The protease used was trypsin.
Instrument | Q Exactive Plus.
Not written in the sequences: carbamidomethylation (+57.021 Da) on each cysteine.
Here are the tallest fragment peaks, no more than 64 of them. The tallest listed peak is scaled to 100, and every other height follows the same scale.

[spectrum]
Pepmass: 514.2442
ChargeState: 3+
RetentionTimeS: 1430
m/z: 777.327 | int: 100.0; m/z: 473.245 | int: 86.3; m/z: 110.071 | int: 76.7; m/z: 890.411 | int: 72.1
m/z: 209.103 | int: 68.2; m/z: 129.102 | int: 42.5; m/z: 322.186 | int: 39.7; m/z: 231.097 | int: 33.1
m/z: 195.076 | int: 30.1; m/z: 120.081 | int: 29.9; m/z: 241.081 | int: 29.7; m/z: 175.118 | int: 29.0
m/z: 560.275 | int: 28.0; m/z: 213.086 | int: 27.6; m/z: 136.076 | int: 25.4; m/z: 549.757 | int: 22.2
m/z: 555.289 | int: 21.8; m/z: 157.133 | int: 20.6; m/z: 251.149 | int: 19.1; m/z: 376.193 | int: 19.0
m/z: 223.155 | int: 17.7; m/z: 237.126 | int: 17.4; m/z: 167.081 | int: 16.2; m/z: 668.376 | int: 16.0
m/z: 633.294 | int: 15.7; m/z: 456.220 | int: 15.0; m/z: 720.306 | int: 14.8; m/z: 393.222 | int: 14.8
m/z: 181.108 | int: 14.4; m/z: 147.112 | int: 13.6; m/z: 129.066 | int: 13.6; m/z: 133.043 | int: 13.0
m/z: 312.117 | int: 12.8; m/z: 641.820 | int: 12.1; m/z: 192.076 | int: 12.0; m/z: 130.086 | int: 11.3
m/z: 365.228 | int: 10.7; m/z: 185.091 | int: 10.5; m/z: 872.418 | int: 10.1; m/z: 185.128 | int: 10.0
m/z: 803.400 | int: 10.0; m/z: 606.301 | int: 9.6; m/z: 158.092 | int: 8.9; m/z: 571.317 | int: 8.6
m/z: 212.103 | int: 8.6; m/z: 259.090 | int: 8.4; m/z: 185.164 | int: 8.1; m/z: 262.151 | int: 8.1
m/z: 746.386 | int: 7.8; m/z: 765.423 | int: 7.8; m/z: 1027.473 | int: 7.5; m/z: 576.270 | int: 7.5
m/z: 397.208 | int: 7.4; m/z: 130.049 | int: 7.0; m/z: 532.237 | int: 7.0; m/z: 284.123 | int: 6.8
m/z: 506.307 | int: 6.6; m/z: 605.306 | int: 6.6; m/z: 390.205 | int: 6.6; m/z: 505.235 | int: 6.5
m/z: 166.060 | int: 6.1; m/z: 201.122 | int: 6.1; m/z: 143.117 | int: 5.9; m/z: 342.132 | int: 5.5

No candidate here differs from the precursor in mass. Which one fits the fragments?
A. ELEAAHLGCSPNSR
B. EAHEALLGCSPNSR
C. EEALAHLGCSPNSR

The answer is EEALAHLGCSPNSR, option C. b and y ion matches: 11 for A, 9 for B and 14 for C.

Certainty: high
Marked peaks:
imm(H): 110.071
imm(C(cam)): 133.043
AL-CO internal: 157.133
y1-NH3: 158.092
SP-H2O internal: 167.081
y1: 175.118
AH-CO internal: 181.108
SP internal: 185.091
AL internal: 185.128
AH internal: 209.103
PN internal: 212.103
HL-CO internal: 223.155
a2: 231.097
y4++: 237.126
b2-H2O: 241.081
HL internal: 251.149
b2: 259.090
y2: 262.151
b3-H2O: 312.117
LAH internal: 322.186
y3: 376.193
ALAH internal: 393.222
y4-NH3: 456.220
y4: 473.245
y9-H2O++: 505.235
y10++: 549.757
y5: 560.275
y11++: 606.301
b6-H2O: 633.294
y12++: 641.820
y6: 720.306
b7-H2O: 746.386
y7: 777.327
b8-H2O: 803.400
y8: 890.411
y9: 1027.473